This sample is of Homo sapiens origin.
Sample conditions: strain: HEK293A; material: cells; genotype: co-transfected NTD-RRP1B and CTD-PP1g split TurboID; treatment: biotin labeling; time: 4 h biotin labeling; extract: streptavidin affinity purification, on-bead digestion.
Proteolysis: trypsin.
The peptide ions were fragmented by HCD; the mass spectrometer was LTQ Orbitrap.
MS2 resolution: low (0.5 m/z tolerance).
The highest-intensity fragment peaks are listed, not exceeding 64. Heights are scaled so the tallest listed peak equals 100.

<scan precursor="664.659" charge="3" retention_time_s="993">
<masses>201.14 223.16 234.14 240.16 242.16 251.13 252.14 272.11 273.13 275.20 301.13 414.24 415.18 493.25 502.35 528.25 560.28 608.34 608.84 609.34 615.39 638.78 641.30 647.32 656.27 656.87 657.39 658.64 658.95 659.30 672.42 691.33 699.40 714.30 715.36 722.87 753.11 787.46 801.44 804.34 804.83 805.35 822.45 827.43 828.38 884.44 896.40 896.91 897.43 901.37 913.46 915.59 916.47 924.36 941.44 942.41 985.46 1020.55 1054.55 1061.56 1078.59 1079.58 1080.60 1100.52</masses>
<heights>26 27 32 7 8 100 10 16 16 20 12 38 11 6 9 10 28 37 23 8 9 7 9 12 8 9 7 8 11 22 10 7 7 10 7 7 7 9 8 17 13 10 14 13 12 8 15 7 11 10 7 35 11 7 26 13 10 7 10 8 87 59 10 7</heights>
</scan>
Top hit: TVAIYSEQDTGQMHRQK (confidence 99%)
Modifications: none; Intensity explained: 20%; Cleavages seen: 10 of 16; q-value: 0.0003; Organism: Homo sapiens; Precursor neutral mass: 1990.955 Da; Residues whose order the peaks leave open: T1-V2, S6-Q8, M13-R15, Q16-K17
Annotated peaks: [(414.24, "y6^2 or y3-NH3"), (201.14, "b2"), (275.20, "y2"), (804.34, "y13^2"), (272.11, "b3"), (896.40, "y15^2"), (827.43, "y6"), (647.32, "b12^2"), (658.95, "prec-H2O^3"), (985.46, "y8"), (884.44, "y7"), (722.87, "y12^2"), (699.40, "y5"), (1100.52, "y9"), (493.25, "y8^2")]